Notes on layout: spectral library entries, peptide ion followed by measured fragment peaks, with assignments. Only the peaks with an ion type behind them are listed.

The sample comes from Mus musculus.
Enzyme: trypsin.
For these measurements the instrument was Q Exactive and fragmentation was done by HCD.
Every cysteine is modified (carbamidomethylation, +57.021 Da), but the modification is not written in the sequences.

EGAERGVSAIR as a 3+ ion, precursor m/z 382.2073
101.071	43	internal GA-CO
102.055	232	a1
112.087	27	immonium R-NH3
129.066	53	internal GA
158.093	46	y1-NH3
159.077	101	a2
169.061	176	b2-H2O
175.119	346	y1
187.072	14	b2
201.087	68	internal AE
223.639	69	y4^2
240.098	42	b3-H2O
263.124	101	b5-H2O^2
271.177	81	y2-NH3
286.149	45	internal ER
288.203	235	y2
291.635	53	b6-H2O^2
343.171	26	internal ERG
359.239	249	y3
369.142	18	b4-H2O
371.220	20	y7-NH3^2
379.734	191	y7^2
428.260	25	y4-H2O
429.248	14	y4-NH3
435.249	105	y8-H2O^2
444.256	151	y8^2
446.271	999	y4
479.774	139	y9^2
499.279	27	y10-H2O^2
499.780	28	y10-H2O^2 13C
508.286	187	y10^2
525.240	161	b5-H2O
582.262	375	b6-H2O
602.362	49	y6
681.332	53	b7-H2O
ID confidence: firm

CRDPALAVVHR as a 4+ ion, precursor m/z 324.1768
110.072	84	immonium H
143.118	283	internal AV-CO
157.133	592	internal AL-CO
171.113	98	internal AV
175.119	517	y1
185.128	362	internal AL
208.073	71	b3-NH3^2
255.661	120	y4^2
291.179	130	y5^2
312.178	273	y2
411.247	767	y3
415.140	132	b3-NH3
432.167	999	b3
510.315	603	y4
529.216	261	b4
581.349	516	y5
600.258	103	b5
ID confidence: firm

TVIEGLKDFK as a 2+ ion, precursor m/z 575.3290
102.055	35	immonium E
120.081	95	immonium F
129.102	435	y1-H2O
130.086	189	y1-NH3
147.113	254	y1
173.129	999	a2
185.165	194	internal VI-CO
201.123	629	b2
213.160	36	internal VI
215.139	106	internal IE-CO
243.134	125	internal IE
276.168	29	y2-H2O
294.181	409	y2
300.156	41	internal IEG
314.208	46	b3
409.207	50	y3
414.235	27	internal GLKD
475.272	231	y8^2
482.261	39	b5-H2O
524.805	31	y9^2
537.300	52	y4
707.407	202	y6
836.449	219	y7
949.536	468	y8
ID confidence: firm

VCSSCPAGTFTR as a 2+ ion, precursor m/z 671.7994
120.081	63	immonium F
133.043	101	immonium C(cam)
175.119	133	y1
232.111	291	a2
260.106	564	b2
329.130	65	b3-H2O
416.158	110	b4-H2O
622.262	77	y11^2
749.394	999	y7
909.423	134	y8
996.446	320	y9
1083.487	788	y10
ID confidence: firm